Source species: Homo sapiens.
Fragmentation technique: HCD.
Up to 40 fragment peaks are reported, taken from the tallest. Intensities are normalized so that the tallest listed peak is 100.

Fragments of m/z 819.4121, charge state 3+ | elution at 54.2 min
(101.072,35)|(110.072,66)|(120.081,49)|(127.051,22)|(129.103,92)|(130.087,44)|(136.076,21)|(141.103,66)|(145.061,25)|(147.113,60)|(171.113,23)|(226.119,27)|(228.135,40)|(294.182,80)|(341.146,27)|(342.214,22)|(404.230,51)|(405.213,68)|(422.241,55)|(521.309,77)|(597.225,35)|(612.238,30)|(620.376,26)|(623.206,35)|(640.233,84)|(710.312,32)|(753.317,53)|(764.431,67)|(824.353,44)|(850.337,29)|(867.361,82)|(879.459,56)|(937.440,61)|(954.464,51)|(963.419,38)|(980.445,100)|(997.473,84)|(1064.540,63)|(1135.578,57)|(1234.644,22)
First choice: [+43.0058]-TENNDHINLKVAGQDGSVVQFK
Conf.: 98%
Modified residues: carbamylation on the N-terminus | Chemical formula: C104H166N32O37 | Calculated monoisotopic mass: 2455.2092 Da | Precursor mass error: +2.2 ppm | Share of listed intensity explained: 58% | Protein match: Small ubiquitin-related modifier 2 (SUMO2, P61956) | Position in protein: 12-33 | Protein's organism: Homo sapiens | Observed mass: 2455.214 Da
Explained peaks:
101.072: Q immonium
110.072: H immonium
120.081: F immonium
129.103: y1-H2O
130.087: y1-NH3
145.061: b1
147.113: y1
171.113: internal-VA
228.135: internal-IN
294.182: y2
404.230: y3-H2O
405.213: y3-NH3
422.241: y3
521.309: y4
620.376: y5
764.431: y7
850.337: b7-NH3
867.361: b7
879.459: y8
1064.540: y10
1135.578: y11
1234.644: y12